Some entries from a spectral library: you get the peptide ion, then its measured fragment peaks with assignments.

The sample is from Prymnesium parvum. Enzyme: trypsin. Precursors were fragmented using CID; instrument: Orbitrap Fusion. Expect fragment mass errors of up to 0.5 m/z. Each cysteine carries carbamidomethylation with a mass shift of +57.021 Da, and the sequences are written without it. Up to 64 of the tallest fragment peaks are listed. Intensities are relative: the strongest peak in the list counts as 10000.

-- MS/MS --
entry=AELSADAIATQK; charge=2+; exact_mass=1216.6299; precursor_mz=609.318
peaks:
201.13 [2384] b(2) | 218.18 [760] |
270.15 [2610] | 288.15 [1421] |
314.21 [1686] b(3) | 315.23 [802] |
341.14 [795] | 373.24 [734] a(4) |
376.24 [5361] y(3) | 377.22 [2484] |
383.17 [596] b(4)-H2O | 401.29 [2805] b(4) |
432.27 [1326] | 447.26 [5327] y(4) |
448.26 [2598] | 454.26 [844] b(5)-H2O |
472.23 [1091] b(5) | 473.20 [790] |
484.31 [791] | 502.32 [1367] |
509.28 [772] y(10)^2+ | 509.89 [5010] |
516.36 [1985] | 533.33 [1235] |
560.29 [1201] y(5) | 561.33 [1522] |
587.37 [657] b(6) | 588.22 [728] |
592.26 [776] | 592.72 [692] |
600.79 [7378] prec-H2O^2+ | 601.37 [10000] |
604.41 [1004] | 631.41 [1159] y(6) |
632.36 [1223] | 641.23 [676] |
658.34 [613] b(7) | 659.28 [776] |
718.38 [3206] | 746.42 [1985] y(7) |
747.44 [3645] | 754.41 [1034] |
771.38 [2285] b(8) | 772.43 [3027] |
775.46 [934] | 788.47 [593] |
817.47 [1118] y(8) | 818.53 [2157] |
819.44 [6904] | 825.47 [733] |
842.35 [623] b(9) | 842.68 [656] |
843.45 [3335] | 844.47 [800] |
846.49 [677] | 904.48 [1857] y(9) |
905.51 [5278] | 906.41 [1146] |
932.56 [3564] | 1002.47 [666] |
1018.58 [3782] | 1019.52 [999] |
1031.58 [1265] | 1073.62 [729]
Match probability: 99%